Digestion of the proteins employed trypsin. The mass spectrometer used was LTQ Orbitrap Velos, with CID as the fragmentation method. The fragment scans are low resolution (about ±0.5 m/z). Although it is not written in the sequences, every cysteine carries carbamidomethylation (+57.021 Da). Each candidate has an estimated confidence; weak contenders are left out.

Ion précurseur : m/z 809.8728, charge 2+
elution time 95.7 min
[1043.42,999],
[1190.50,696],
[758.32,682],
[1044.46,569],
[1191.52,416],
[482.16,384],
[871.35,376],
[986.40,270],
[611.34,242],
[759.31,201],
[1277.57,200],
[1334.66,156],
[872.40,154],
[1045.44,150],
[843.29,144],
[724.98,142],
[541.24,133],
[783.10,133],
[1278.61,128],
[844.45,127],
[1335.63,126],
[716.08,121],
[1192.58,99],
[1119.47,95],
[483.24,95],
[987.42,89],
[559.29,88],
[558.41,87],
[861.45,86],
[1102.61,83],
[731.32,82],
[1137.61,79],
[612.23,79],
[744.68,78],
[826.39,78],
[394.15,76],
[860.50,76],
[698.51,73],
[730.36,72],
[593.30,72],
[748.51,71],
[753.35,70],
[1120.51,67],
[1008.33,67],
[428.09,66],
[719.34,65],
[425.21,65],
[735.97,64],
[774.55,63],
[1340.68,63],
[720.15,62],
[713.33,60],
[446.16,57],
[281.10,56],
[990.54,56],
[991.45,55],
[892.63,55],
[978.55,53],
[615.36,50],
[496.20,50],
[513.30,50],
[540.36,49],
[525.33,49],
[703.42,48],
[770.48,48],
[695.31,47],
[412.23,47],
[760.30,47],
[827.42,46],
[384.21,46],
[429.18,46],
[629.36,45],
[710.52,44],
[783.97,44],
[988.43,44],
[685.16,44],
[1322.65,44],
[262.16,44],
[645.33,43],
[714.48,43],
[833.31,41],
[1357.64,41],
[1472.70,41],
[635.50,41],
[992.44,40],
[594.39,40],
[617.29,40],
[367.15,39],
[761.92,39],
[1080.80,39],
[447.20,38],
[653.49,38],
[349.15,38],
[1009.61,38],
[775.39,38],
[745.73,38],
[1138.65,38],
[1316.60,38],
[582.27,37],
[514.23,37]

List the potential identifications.
LGNGSFGDIFEGYDK (99%)

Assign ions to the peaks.
1043.42 -> y9; 1190.50 -> y10; 758.32 -> y6; 1044.46 -> y9 isotope; 1191.52 -> y10 isotope; 482.16 -> y4; 871.35 -> y7; 986.40 -> y8; 611.34 -> y5; 759.31 -> y6 isotope; 1277.57 -> y11; 1334.66 -> y12; 872.40 -> y7 isotope; 843.29 -> b9-H2O; 724.98 -> y13^2; 1278.61 -> y11 isotope; 1335.63 -> y12 isotope; 1119.47 -> b11-H2O; 483.24 -> y4 isotope; 987.42 -> y8 isotope; 559.29 -> b6-NH3; 861.45 -> b9; 731.32 -> b8-NH3; 1137.61 -> b11; 612.23 -> y5 isotope; 730.36 -> b8-H2O; 593.30 -> y5-H2O; 425.21 -> y3; 412.23 -> b5-NH3; 429.18 -> b5; 262.16 -> y2; 1357.64 -> b13; 1472.70 -> b14; 1138.65 -> b11 isotope; 1316.60 -> y12-H2O

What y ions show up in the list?
y2, y3, y4, y5, y6, y7, y8, y9, y10, y11, y12 and y13.

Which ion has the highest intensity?
That peak, m/z 1043.42, is y9: the last 9 residues (GDIFEGYDK), charge 1+.

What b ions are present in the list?
b5, b9, b11, b13 and b14.